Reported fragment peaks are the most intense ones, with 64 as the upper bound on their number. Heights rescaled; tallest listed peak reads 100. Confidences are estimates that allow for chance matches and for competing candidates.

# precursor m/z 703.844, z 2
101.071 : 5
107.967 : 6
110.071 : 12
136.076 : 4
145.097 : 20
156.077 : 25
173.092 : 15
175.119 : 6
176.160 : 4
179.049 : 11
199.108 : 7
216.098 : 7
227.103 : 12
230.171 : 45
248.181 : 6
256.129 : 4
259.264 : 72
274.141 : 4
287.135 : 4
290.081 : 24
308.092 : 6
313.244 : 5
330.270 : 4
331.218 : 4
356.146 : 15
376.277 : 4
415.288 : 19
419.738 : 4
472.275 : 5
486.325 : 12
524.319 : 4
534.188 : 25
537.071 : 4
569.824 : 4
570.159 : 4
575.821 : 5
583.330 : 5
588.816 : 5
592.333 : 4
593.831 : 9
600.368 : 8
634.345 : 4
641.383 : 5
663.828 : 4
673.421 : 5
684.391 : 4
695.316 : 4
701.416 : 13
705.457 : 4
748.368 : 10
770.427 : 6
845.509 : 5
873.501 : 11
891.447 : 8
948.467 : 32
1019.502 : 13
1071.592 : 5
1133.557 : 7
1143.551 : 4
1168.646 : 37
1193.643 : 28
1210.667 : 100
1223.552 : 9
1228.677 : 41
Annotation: a2 (145.10); b2 (173.09); y1 (179.05); tag ion (230.17); b3-18 (256.13); b3 (274.14); internal-ATN (287.14); y2-18 (290.08); y2 (308.09); internal-PEE (356.15); internal-AGK(tmt) (486.33); y4 (534.19); internal-NAGK(tmt) (600.37); internal-GK(tmt)PE (641.38); a7 (845.51); b7 (873.50); y5 (891.45); y6 (948.47); y7 (1019.50); y8 (1133.56)
Peptide call: TATNAGK(tmt)PEEC(cam)
Chance of being right: 0.99
Also possible: none
PTMs: a TMT 6/10/11-plex tag on K7 and carbamidomethylation on C11
Theoretical neutral mass: 1405.6710 Da
Bond coverage: 8 of 10
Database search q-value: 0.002
Order not fixed by the main ion series: T1-A2, P8-E9

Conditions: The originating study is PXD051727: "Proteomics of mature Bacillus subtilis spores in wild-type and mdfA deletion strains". The analysed material came from Bacillus subtilis PY79. Recorded for this sample: strain: PY79; material: mature spores; extract: high pH reversed-phase peptide fraction; fraction: 1. For digestion, trypsin was used. Mass spectrometer used: Orbitrap Fusion.